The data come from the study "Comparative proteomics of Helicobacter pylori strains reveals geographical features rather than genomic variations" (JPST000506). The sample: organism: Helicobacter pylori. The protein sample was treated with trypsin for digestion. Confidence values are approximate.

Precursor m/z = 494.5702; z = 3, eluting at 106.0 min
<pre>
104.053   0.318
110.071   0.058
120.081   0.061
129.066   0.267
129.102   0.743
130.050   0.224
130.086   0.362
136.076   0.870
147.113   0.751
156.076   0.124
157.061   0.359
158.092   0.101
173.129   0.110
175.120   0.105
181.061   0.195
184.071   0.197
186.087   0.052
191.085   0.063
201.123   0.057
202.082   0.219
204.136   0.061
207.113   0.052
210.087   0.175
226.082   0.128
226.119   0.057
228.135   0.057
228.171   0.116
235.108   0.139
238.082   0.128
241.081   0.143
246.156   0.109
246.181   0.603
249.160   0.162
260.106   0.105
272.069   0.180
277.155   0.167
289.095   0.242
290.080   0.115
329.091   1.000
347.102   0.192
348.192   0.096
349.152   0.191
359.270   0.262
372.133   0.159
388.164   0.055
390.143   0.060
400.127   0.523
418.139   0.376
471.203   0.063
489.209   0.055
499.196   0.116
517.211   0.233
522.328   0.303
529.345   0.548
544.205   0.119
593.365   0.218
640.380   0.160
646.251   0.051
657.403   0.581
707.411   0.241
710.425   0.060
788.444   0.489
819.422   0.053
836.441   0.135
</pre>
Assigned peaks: 147.113 y1+ +K, 246.181 y2+ +V, 359.270 y3+ +I, 522.328 y4+ +Y, 593.365 y5+ +A, 707.411 y6+ +N, 290.080 b2+ +EC[Carbamidomethyl], 347.102 b3+ +G, 418.139 b4+ +A, 517.211 b5+ +V, 646.251 b6+ +E, 129.102 y1-H2O+, 130.086 y1-NH3+, 228.171 y2-H2O+, 819.422 y7-NH3+, 272.069 b2-H2O+, 329.091 b3-H2O+, 400.127 b4-H2O+, 499.196 b5-H2O+, 390.143 a4+, 489.209 a5+, 129.066 internal-GA, 158.092 internal-NA-CO, 186.087 internal-NA, 207.113 internal-AY-CO, 228.135 internal-GAV, 235.108 internal-AY, 249.160 internal-YI-CO, 277.155 internal-YI, 289.095 internal-C[Carbamidomethyl]GA, 348.192 internal-AYI, 349.152 internal-NAY, 388.164 internal-C[Carbamidomethyl]GAV, 136.076 imm(Y)
Possible identities:
1) EC[Carbamidomethyl]GAVEENAYIVK, 99%
PTMs: carbamidomethylation on C2; Molecular formula: C63H100N16O23S; Calculated mass: 1480.6868 Da; Explained intensity: 63%; Bonds covered: 11 of 12; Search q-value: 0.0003; Neutral mass: 1480.689 Da; Order not fixed by the main ion series: E1-C2